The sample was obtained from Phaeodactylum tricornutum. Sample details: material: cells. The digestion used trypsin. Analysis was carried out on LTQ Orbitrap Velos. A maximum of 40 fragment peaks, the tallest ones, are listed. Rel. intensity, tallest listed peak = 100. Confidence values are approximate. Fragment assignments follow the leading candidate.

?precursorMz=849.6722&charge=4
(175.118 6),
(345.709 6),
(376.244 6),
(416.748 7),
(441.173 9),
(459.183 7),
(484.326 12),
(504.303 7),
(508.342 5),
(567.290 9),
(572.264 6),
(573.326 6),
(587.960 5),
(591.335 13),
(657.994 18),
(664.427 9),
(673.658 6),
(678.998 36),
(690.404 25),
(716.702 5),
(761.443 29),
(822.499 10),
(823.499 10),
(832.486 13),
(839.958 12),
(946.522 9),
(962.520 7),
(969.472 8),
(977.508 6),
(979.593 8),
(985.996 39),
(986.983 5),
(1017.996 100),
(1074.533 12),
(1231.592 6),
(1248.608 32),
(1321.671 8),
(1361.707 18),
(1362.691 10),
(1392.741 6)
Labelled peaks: y1 (175.118) | b1 (376.244) | y7^2 (416.748) | y4 (484.326) | b2 (504.303) | b3-H2O (573.326) | b3 (591.335) | y18^3 (678.998) | b4 (690.404) | y19^3 (716.702) | b5 (761.443) | y7 (832.486) | y8 (946.522) | b8 (962.520) | y17^2 (969.472) | y18-CH4SO^2 (985.996) | y18^2 (1017.996) | y19^2 (1074.533) | b11-NH3 (1231.592) | b11 (1248.608) | y11 (1321.671) | b12 (1361.707)
Best match: (itraq8)-AQSVASGGNGDLPGM(ox)NQAVM(ox)EVNPNHPIVR
Match probability: 90%
Competing matches: n/a
Modifications: an iTRAQ 8-plex tag on the N-terminus, oxidation on M15 and oxidation on M20
Elemental formula: C134[13C]7H231N44[15N]O48S2
Source protein: Heat shock protein Hsp90 (HSP90, B7GEF7)
Location: 637-666
Protein's organism: Phaeodactylum tricornutum
Neutral mass: 3394.660 Da
Order not shown by the fragments: S6-G8, N9-D11, G14-V19, M20-V22, P24-H26, P27-V29